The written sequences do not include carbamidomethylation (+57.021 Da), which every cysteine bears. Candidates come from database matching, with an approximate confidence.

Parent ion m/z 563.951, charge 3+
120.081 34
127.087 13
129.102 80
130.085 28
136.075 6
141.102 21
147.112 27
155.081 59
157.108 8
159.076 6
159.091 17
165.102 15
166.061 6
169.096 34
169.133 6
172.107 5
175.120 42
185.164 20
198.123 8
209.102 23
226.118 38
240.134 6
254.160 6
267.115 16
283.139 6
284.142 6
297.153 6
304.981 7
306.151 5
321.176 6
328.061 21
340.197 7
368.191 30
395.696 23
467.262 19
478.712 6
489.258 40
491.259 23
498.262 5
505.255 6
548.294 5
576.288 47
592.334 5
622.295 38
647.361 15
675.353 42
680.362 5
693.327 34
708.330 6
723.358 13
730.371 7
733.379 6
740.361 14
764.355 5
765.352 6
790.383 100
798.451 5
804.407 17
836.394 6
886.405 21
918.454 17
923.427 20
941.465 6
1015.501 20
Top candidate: AHPAAGAVPGAPAMSASAR
Probability: 99%
Modified residues: none; Molecular formula: C71H116N24O22S; Share of listed intensity explained: 46%; Cleavages seen: 11 of 18; Precursor neutral mass: 1688.831 Da; Residues whose order the peaks leave open: A1-H2, A4-G6, G10-A11, S15-A18
Peak annotations: y1-H2O (157.108); y1 (175.120); b2 (209.102); int. PGA (226.118); int. PAA (240.134); int. PAAG (297.153); b3 (306.151); int. PAAGA (368.191); y8 2+ (395.696); int. PAAGAV (467.262); y5 (491.259); b6 (505.255); a7 (548.294); b7 (576.288); y6 (622.295); a8 (647.361); b8 (675.353); y7 (693.327); y8 (790.383); y10 (918.454); y11 (1015.501)

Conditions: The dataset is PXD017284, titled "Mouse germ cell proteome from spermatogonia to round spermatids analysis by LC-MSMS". Source species: Mus musculus. Conditions of this sample: material: male germ cells; fraction: fraction 4. Protease used: trypsin. Instrument: Q Exactive HF, HCD.